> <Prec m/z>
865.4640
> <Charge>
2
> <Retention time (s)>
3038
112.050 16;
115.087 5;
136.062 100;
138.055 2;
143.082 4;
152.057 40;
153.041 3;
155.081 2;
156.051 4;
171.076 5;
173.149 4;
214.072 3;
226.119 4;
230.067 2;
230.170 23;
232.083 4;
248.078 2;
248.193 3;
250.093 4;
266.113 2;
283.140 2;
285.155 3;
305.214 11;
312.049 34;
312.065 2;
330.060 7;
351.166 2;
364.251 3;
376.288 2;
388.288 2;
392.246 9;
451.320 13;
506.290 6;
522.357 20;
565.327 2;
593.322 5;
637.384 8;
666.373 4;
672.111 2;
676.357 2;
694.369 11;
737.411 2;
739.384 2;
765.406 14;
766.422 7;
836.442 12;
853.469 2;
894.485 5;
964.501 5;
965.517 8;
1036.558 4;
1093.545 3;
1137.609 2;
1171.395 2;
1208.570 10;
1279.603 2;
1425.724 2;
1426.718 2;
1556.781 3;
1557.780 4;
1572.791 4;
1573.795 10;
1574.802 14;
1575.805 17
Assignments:
* 522.357 = y2
* 765.406 = b5
* 451.320 = y1
* 836.442 = b6
* 694.369 = b4
* 305.214 = tag ion
* 1208.570 = b9
* 392.246 = b1
* 637.384 = y3
* 965.517 = y6
* 766.422 = y4
* 506.290 = b2
* 593.322 = b3
* 964.501 = b7
* 894.485 = y5
* 1036.558 = y7
* 666.373 = a4
* 1093.545 = b8
* 364.251 = a1
* 737.411 = a5
* 676.357 = b4-H2O
* 1279.603 = b10
* 1137.609 = y8
* 565.327 = a3
Best hit: [TMTpro]-SNSTAAQEDAK[TMTpro]
Estimated probability: 99%
PTMs: a TMTpro tag on the N-terminus and a TMTpro tag on K11 | Calculated mass: 1728.9139 Da | Intensity explained: 32% | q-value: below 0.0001 | Measured neutral mass: 1728.913 Da

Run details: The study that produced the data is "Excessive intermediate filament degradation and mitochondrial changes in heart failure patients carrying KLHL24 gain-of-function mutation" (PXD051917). organism=Homo sapiens. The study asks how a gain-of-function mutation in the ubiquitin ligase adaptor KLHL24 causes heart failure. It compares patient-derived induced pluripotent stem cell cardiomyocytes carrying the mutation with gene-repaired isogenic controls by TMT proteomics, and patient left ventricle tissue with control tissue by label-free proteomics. The proteins were cleaved with trypsin. Instrument: Orbitrap Exploris 480, HCD.